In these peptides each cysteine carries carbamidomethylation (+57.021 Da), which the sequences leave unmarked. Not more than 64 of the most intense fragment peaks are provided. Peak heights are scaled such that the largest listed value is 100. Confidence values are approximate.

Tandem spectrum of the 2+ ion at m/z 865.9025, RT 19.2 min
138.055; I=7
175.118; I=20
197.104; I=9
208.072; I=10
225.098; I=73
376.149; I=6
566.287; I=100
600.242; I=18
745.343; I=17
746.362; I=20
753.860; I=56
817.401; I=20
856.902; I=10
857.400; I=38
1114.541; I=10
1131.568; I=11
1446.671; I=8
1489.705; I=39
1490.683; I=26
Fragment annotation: [(175.118, "y1 +R"), (746.362, "y6"), (817.401, "y7 +A"), (1131.568, "y10 +TGR"), (566.287, "y10++"), (753.860, "y13++ +PYD"), (225.098, "b2 +SH"), (600.242, "b5 +PYD"), (1114.541, "y10-NH3"), (745.343, "y13-NH3++"), (197.104, "a2"), (856.902, "parent-H2O++"), (376.149, "int(PYD)")]
Assignment: SHPYDTGRAPMQQSR (very likely, 90%)
Mods: none
Formula: C71H111N25O24S
Monoisotopic mass: 1729.7955 Da
Intensity explained: 74%
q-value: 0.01
Protein: K Homology domain-containing protein (DPMN_083149, A0A9D4BAU4)
Protein positions: 461-475
Taxon: Dreissena polymorpha
Observed mass: 1729.790 Da
Residues the ladder does not order: S1-H2, P3-D5, T6-R8, P10-S14

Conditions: Organism: Dreissena polymorpha. Peptides were produced with trypsin as the protease. Instrument = Q Exactive.